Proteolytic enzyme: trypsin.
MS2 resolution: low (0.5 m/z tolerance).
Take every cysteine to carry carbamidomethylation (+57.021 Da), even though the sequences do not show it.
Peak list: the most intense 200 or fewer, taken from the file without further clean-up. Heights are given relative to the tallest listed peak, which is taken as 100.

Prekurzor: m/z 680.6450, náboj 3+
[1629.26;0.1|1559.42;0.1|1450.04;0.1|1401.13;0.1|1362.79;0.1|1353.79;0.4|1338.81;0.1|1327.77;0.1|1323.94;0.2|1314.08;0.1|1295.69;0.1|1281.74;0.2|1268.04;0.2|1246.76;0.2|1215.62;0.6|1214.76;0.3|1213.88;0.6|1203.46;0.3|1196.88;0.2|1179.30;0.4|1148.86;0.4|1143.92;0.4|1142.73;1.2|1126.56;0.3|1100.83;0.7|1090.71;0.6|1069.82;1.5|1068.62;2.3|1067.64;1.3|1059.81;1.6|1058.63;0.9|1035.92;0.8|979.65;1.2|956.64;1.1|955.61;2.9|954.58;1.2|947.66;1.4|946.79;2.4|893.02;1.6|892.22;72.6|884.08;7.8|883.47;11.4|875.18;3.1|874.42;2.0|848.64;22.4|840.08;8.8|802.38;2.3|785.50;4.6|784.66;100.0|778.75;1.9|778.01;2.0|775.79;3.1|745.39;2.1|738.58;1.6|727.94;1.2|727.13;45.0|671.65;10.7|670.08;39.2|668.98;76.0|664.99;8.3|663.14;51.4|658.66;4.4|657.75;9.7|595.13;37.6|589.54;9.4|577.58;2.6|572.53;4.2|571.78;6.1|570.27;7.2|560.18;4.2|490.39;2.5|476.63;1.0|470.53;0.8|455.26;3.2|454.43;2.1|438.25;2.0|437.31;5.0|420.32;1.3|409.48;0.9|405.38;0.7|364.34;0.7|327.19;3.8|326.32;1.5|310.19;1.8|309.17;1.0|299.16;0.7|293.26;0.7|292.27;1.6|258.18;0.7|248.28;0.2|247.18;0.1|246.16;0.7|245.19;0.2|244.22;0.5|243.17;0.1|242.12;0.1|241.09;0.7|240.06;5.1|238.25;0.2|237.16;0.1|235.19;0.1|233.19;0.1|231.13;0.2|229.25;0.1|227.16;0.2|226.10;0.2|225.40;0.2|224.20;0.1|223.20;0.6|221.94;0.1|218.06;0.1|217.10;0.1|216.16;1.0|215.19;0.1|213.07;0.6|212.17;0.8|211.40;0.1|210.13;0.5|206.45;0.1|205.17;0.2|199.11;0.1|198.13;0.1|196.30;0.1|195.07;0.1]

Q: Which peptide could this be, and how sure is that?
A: {"EQSQDNPVYYAQYAHAR": 0.99}

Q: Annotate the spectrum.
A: 454.43 (y4) | 745.39 (y6) | 490.39 (y8²⁺) | 571.78 (y9²⁺) | 727.13 (y12²⁺) | 784.66 (y13²⁺) | 848.64 (y14²⁺) | 892.22 (y15²⁺) | 595.13 (y15³⁺) | 437.31 (y4-NH3) | 240.06 (b2-H2O) | 455.26 (b4-H2O) | 570.27 (b5-H2O) | 438.25 (y4-NH3 13C)

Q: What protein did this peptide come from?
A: Arginine--tRNA ligase (argS, A6QER9), residues 425 to 441.